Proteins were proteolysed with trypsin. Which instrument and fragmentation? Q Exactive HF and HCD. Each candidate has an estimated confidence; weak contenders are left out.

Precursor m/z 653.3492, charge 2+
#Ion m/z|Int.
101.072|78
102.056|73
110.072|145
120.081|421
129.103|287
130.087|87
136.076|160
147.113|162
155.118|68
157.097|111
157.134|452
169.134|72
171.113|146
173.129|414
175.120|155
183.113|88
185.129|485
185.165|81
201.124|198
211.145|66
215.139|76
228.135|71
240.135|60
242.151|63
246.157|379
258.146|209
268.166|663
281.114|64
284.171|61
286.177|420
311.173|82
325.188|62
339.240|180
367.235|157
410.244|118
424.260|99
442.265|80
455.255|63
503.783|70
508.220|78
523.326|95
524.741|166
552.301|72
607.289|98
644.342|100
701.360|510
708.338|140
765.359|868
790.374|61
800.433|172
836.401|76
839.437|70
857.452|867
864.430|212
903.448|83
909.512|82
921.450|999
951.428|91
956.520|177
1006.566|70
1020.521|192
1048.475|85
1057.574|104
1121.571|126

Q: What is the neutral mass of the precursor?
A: 1304.684 Da [(m/z − 1.00728) × 2].

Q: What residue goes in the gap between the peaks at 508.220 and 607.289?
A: Observed difference: 99.069. Matching residue: valine (V). Residue mass: 99.068.

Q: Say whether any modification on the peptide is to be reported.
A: Yes. Mods: oxidation on M10.

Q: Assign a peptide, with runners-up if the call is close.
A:
1. ALTVGVGTVM(ox)DAR, 99%

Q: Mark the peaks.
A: internal-VG-CO (129.103); internal-VG (157.097); a(2) (157.134); internal-TV-CO (173.129); y(1) (175.120); internal-TV-H2O (183.113); b(2) (185.129); internal-TV (201.124); internal-LT (215.139); internal-TVG-H2O (240.135); y(2) (246.157); internal-TVG (258.146); b(3)-H2O (268.166); b(3) (286.177); b(4)-H2O (367.235); b(5)-H2O (424.260); b(5) (442.265); y(4) (508.220); b(6)-H2O (523.326); y(5) (607.289); parent-H2O²⁺ (644.342); y(7)-CH4SO (701.360); y(6) (708.338); y(7) (765.359); y(8)-CH4SO (800.433); y(9)-CH4SO (857.452); y(8) (864.430); y(9) (921.450); y(10)-CH4SO (956.520); y(10) (1020.521); y(11)-CH4SO (1057.574); y(11) (1121.571)

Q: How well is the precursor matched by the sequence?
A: From the calculated m/z, 653.3452, an error of +6.1 ppm follows.